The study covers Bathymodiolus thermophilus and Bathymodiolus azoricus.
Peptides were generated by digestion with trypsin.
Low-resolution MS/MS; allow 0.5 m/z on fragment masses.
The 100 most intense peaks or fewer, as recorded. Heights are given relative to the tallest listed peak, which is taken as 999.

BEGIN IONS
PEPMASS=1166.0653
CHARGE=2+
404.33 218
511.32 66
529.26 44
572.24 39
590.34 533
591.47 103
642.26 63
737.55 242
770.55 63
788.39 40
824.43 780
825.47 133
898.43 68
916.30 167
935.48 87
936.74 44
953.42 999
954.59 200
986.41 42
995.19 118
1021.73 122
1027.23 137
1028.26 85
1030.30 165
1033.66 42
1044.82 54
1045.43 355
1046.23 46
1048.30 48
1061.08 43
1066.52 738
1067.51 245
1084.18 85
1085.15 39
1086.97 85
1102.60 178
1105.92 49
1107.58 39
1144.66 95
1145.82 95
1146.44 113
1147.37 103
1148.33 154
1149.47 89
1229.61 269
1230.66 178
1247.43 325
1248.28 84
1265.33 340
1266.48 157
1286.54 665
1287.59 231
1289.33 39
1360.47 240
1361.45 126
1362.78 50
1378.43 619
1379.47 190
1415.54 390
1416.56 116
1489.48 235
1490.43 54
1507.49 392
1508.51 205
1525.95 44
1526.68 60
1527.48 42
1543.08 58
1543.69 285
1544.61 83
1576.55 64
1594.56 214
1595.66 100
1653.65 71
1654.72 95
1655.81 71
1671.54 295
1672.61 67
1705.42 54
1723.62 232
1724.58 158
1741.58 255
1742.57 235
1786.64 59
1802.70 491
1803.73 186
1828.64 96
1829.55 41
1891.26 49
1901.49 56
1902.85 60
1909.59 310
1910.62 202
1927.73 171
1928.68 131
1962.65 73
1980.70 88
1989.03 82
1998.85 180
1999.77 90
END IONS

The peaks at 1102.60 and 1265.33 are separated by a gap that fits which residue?
Gap of 162.73 observed, consistent with residue mass 163.06 for tyrosine (Y).

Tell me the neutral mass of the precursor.
The expression (m/z − 1.00728) × 2 evaluates to 2330.116 Da.

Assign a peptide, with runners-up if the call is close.
SAIASVMQQEGYIESFSVAGEK
Confidence: 99%

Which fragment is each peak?
404.33 [y4], 511.32 [b6-18], 529.26 [b6], 572.24 [y6-18], 590.34 [y6], 591.47 [y6 13C], 642.26 [b7-18], 737.55 [y7], 788.39 [b8], 824.43 [y8], 825.47 [y8 13C], 898.43 [b9-18], 916.30 [b9], 935.48 [y9-18], 953.42 [y9], 954.59 [y9 13C], 995.19 [y18^2+], 1045.43 [b10], 1066.52 [y10], 1067.51 [y10 13C], 1086.97 [y20^2+], 1102.60 [b11], 1229.61 [y11], 1230.66 [y11 13C], 1247.43 [b12-18], 1248.28 [b12-18 13C], 1265.33 [b12], 1266.48 [b12 13C], 1286.54 [y12], 1287.59 [y12 13C], 1360.47 [b13-18], 1361.45 [b13-18 13C], 1378.43 [b13], 1379.47 [b13 13C], 1415.54 [y13], 1416.56 [y13 13C], 1507.49 [b14], 1508.51 [b14 13C], 1526.68 [y14-17], 1543.69 [y14], 1544.61 [y14 13C], 1576.55 [b15-18], 1594.56 [b15], 1595.66 [b15 13C], 1653.65 [y15-18], 1654.72 [y15-17], 1655.81 [y15-17 13C], 1671.54 [y15], 1672.61 [y15 13C], 1723.62 [b16-18], 1724.58 [b16-18 13C], 1741.58 [b16], 1742.57 [b16 13C], 1802.70 [y16], 1803.73 [y16 13C], 1828.64 [b17], 1829.55 [b17 13C], 1927.73 [b18], 1928.68 [b18 13C], 1989.03 [y18], 1998.85 [b19], 1999.77 [b19 13C]

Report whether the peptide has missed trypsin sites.
There are none.

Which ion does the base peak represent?
The ion y9 accounts for m/z 953.42: the last 9 residues (ESFSVAGEK), charge 1+.

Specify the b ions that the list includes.
b6, b8, b9, b10, b11, b12, b13, b14, b15, b16, b17, b18 and b19.